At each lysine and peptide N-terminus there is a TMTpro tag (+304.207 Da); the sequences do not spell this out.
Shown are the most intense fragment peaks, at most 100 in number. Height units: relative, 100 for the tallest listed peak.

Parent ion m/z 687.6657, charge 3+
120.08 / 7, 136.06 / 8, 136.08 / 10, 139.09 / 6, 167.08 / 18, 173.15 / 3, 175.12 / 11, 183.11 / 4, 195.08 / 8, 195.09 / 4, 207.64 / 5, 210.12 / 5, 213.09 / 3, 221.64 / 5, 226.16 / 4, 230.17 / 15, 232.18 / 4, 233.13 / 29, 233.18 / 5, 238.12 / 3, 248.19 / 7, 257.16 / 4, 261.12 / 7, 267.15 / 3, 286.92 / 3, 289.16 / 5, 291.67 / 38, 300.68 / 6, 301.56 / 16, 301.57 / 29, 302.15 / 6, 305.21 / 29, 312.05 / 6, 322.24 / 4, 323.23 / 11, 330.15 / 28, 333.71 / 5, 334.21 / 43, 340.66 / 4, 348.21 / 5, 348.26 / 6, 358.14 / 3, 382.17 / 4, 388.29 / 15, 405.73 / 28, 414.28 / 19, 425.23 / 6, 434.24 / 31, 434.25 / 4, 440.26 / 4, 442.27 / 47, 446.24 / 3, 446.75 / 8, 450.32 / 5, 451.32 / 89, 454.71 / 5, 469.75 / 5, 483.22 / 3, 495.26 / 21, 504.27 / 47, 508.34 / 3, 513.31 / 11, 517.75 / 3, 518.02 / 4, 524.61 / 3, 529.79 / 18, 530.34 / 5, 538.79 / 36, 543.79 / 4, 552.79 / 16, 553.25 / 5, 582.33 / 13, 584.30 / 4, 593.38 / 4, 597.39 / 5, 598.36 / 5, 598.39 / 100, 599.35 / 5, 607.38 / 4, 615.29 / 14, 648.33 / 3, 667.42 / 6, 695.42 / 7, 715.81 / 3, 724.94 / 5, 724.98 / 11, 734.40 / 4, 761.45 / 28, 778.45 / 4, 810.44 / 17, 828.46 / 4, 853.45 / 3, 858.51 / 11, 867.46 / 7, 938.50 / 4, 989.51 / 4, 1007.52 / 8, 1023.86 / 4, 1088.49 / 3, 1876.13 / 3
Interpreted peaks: imm. F (120.08) | imm. Y (136.08) | b1++ (221.64) | internal PY-CO (233.13) | b2++ (257.16) | internal PY (261.12) | b3-H3PO4++ (291.67) | whole tag (305.21) | b3++ (340.66) | b4-H3PO4++ (348.21) | b5-H3PO4++ (405.73) | a1+ (414.28) | b6-H3PO4++ (434.24) | b1+ (442.27) | y1+ (451.32) | b5++ (454.71) | b7-H3PO4++ (469.75) | b6++ (483.22) | b2+ (513.31) | b8-H3PO4++ (553.25) | b3-H3PO4+ (582.33) | y2+ (598.39) | b4-H3PO4+ (695.42) | y3+ (761.45) | b5-H3PO4+ (810.44) | y4+ (858.51) | b6-H3PO4+ (867.46) | b7-H3PO4+ (938.50)
Assignment: HAS[+79.9663]LDGAS[+79.9663]PYFK (0.99)
Formula: C75[13C]14H137N17[15N]4O30P2 | Mass error: +4.2 ppm | Share of listed intensity explained: 49% | Backbone bonds with an ion: 9 of 11 | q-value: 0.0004 | From protein: Voltage-dependent calcium channel beta subunit-associated regulatory protein (Cbarp, Q66L44) | Protein positions: 288-299 | Organism: Mus musculus | Precursor neutral mass: 2059.975 Da | Order taken from the database: L4-D5, A7-S8

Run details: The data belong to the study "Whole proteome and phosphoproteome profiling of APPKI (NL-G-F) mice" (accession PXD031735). Organism(s): Mus musculus. The proteins were cleaved with trypsin. Recorded with HCD fragmentation (instrument: Q Exactive HF).